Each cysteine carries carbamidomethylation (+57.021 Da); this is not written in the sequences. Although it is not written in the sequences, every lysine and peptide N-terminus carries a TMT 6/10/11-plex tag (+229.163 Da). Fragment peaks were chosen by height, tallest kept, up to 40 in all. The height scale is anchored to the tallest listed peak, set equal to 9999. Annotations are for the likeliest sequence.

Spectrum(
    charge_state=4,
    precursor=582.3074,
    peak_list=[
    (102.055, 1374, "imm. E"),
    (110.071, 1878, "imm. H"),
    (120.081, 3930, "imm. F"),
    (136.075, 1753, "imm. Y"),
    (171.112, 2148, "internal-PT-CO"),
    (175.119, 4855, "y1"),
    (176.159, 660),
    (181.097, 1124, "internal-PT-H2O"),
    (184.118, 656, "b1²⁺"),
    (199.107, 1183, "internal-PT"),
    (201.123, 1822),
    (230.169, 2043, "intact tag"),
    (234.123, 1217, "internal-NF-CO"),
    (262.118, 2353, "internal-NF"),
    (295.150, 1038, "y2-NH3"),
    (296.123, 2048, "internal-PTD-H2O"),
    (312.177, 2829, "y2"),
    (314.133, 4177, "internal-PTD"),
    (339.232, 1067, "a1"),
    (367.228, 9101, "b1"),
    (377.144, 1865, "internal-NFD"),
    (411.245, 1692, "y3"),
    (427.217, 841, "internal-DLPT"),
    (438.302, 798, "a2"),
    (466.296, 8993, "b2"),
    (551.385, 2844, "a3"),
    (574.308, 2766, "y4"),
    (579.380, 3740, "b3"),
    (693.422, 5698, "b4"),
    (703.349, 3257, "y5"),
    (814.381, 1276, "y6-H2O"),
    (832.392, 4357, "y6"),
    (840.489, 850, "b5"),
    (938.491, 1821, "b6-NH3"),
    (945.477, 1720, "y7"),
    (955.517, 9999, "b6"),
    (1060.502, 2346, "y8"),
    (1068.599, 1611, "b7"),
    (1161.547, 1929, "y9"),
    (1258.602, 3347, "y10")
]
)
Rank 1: HVINFDLPTDIEEYVHR - 0.99
PTMs: only the fixed ones | Theoretical neutral mass: 2325.1956 Da | Error: +2.1 ppm | Share of listed intensity explained: 98% | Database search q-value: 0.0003 | Organism: Nematostella vectensis | Observed mass: 2325.200 Da

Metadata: Taxon: Nematostella vectensis. Sample conditions: material: decellularized mesoglea (extracellular matrix). Protease: trypsin. Instrument = Q Exactive.